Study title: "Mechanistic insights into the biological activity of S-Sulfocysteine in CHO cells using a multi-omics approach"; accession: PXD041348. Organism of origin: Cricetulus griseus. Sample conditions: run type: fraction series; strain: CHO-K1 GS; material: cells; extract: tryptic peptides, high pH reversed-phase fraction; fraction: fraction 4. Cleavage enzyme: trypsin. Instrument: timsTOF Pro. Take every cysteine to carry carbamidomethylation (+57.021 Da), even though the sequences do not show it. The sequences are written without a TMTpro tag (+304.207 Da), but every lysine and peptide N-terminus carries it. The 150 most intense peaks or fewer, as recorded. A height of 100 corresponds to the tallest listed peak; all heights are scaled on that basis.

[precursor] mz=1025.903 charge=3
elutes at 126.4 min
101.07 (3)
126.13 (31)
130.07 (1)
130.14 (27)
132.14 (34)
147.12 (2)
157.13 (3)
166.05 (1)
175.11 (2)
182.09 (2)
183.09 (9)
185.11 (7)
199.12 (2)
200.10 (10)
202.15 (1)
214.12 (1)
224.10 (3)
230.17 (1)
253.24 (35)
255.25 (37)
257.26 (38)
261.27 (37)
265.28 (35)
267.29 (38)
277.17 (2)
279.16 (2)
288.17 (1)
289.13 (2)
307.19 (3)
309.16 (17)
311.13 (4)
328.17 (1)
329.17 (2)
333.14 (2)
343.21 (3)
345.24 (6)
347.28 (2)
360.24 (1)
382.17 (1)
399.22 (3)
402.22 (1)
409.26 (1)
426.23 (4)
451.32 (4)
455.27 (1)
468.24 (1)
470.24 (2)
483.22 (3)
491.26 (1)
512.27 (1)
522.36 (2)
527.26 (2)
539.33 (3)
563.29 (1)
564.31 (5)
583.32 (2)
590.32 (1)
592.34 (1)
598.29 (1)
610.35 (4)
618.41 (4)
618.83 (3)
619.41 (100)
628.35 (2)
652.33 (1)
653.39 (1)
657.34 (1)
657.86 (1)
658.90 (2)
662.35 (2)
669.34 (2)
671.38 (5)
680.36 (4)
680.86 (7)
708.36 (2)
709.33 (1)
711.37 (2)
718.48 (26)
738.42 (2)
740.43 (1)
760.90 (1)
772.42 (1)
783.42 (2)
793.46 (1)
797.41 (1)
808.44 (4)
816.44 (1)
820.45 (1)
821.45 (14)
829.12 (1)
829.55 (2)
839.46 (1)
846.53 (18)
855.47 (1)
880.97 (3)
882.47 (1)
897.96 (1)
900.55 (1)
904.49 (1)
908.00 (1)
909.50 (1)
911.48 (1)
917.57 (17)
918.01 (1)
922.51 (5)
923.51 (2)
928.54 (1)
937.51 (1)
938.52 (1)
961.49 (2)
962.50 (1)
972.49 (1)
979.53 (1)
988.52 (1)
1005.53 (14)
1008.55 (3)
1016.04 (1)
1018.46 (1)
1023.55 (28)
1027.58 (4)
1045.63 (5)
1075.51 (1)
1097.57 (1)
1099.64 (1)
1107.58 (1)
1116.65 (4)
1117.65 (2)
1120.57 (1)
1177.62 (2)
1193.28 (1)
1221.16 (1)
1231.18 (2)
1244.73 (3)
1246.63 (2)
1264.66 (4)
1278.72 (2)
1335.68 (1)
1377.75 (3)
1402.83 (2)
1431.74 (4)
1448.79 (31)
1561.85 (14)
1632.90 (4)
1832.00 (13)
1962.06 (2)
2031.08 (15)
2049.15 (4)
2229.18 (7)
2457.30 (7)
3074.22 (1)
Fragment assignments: y(1) = 451.32, y(2) = 522.36, y(3) = 619.41, y(4) = 718.48, y(5) = 846.53, y(6) = 917.57, y(7) = 1045.63, y(9) = 1244.73, b(2) = 564.31, b(4) = 708.36, b(5) = 821.45, b(6) = 922.51, b(7) = 1023.55, b(9) = 1177.62, b(10) = 1264.66, b(11) = 1377.75, b(12) = 1448.79, b(13) = 1561.85, b(14) = 1632.90, b(16) = 1832.00, b(18) = 2031.08, b(22) = 2457.30, y(6)-NH3 = 900.55, y(8)-NH3 = 1099.64, b(6)-H2O = 904.49, b(7)-H2O = 1005.53, b(10)-H2O = 1246.63, b(12)-NH3 = 1431.74, a(5) = 793.46, internal AQ = 200.10, internal PGSIA = 426.23, immonium Q = 101.07, reporter ion = 126.13, reporter ion = 130.14, reporter ion = 132.14, b(6) 13C = 923.51
Peptide matches:
1. MQGSITTPGSIALAQAQAQAQVPAK | 0.99
Modifications: only the fixed ones
Molecular formula: C121[13C]14H229N33[15N]4O41S
Theoretical neutral mass: 3074.7043 Da
Backbone bonds with an ion: 19 of 24
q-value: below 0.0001